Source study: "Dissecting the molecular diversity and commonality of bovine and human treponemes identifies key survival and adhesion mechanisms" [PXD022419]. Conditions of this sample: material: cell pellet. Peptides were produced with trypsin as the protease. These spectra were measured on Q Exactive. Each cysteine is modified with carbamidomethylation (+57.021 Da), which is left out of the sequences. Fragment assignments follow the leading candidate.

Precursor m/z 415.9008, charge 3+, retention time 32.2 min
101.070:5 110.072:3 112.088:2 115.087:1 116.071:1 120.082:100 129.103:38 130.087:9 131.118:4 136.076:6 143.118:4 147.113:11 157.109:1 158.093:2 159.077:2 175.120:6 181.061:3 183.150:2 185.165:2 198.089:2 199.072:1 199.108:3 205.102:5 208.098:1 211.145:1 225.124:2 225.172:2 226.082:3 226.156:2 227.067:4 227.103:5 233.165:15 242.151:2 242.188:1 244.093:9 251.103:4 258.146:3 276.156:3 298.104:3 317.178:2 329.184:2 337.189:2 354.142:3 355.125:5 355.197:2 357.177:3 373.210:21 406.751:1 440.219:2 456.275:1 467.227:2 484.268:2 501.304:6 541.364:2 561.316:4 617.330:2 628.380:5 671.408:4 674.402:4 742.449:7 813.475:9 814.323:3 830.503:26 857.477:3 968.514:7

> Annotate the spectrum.
147.113,y1 +K
276.156,y2 +E
373.210,y3 +P
501.304,y4 +K
671.408,y6 +GL
742.449,y7 +A
857.477,y8 +D
329.184,y9(3+) +Q
129.103,y1-H2O
130.087,y1-NH3
258.146,y2-H2O
355.197,y3-H2O
242.151,y4-H2O(2+)
968.514,y9-NH3
233.165,a2
199.108,internal PE-CO
226.156,internal KP
227.103,internal PE
242.188,internal LK
244.093,internal QD
357.177,internal LQD
101.070,immonium Q
120.082,immonium F

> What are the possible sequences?
FLQDAGLKPEK
Certainty: confident, 99%